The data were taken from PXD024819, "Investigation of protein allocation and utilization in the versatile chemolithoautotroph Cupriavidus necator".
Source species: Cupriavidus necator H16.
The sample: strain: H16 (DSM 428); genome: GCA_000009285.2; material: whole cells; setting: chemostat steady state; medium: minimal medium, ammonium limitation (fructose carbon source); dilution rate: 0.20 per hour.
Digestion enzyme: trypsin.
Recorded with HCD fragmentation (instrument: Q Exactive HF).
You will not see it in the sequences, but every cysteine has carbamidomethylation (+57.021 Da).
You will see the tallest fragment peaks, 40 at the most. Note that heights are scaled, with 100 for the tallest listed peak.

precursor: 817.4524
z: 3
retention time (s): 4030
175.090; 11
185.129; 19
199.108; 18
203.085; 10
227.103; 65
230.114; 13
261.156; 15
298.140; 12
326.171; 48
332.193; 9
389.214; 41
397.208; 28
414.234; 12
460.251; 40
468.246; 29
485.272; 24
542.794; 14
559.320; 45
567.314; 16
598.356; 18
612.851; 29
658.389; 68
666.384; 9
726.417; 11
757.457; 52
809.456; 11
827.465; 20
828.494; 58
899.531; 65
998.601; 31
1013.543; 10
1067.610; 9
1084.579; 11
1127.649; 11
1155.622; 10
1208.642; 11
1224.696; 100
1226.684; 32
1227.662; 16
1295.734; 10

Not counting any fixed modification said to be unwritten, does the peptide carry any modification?
No modification to report.

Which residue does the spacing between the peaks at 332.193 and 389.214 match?
They sit 57.021 apart, and that matches glycine (G) (residue mass 57.021).

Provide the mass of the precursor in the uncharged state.
Using (m/z − 1.00728) × 3, the mass is 2449.335 Da.

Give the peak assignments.
261.156 (y3 +GGK) | 332.193 (y4 +A) | 389.214 (y5 +G) | 460.251 (y6 +A) | 559.320 (y7 +V) | 658.389 (y8 +V) | 757.457 (y9 +V) | 828.494 (y10 +A) | 899.531 (y11 +A) | 998.601 (y12 +V) | 1127.649 (y13 +E) | 1224.696 (y14 +P) | 612.851 (y14^2) | 1295.734 (y15 +A) | 185.129 (b2 +AI) | 414.234 (b4 +TQ) | 485.272 (b5 +A) | 598.356 (b6 +L) | 726.417 (b7 +Q) | 827.465 (b8 +T) | 1013.543 (b9 +W) | 1084.579 (b10 +A) | 1155.622 (b11 +A) | 397.208 (b4-NH3) | 468.246 (b5-NH3) | 809.456 (b8-H2O) | 1208.642 (b12-H2O) | 199.108 (int. PE-CO) | 227.103 (int. PE) | 230.114 (int. TQ) | 298.140 (int. APE) | 326.171 (int. PEV) | 567.314 (int. PEVAAV)

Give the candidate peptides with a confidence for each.
- AITQALQTWAAAPEVAAVVVAGAGGK - 0.99